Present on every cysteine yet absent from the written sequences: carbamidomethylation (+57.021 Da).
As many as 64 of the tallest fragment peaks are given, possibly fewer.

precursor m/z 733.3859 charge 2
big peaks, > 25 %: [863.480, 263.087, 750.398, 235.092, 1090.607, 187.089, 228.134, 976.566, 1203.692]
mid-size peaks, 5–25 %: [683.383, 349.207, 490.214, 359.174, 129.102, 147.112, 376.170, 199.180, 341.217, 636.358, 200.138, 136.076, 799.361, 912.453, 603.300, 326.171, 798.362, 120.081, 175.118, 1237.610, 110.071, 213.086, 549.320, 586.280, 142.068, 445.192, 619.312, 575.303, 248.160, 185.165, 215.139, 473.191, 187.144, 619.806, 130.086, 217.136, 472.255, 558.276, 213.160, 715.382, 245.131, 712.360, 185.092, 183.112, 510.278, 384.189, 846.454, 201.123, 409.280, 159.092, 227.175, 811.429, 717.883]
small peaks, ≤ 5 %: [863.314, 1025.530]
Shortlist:
  MMLNIINSSITTK (very strong)
Mods: none | Precursor error: -7.3 ppm | Backbone bonds with an ion: 10 of 12 | Protein match: T-complex protein 1 subunit gamma (CCT3, P49368) | Residues: 151-163 | Species: Homo sapiens | Neutral mass: 1464.757 Da | Order not shown by the fragments: S9-I10
Fragment assignments: {"129.102": "y1-H2O", "130.086": "y1-NH3", "147.112": "y1", "183.112": "int(SI-H2O)", "187.144": "int(IT-CO)", "199.180": "int(II-CO)", "200.138": "int(LN-CO)", "201.123": "int(SI)", "215.139": "int(IT)", "217.136": "int(ML-CO)", "227.175": "int(II)", "228.134": "int(LN)", "235.092": "a2", "245.131": "int(ML)", "248.160": "y2", "263.087": "b2", "341.217": "int(LNI)", "349.207": "y3", "359.174": "int(MLN)", "376.170": "b3", "472.255": "int(MLNI)", "473.191": "b4-NH3", "490.214": "b4", "549.320": "y5", "575.303": "a5", "603.300": "b5", "636.358": "y6", "750.398": "y7", "846.454": "y8-NH3", "863.480": "y8", "976.566": "y9", "1090.607": "y10", "1203.692": "y11"}

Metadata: The material is from Homo sapiens. Fragmentation technique: HCD.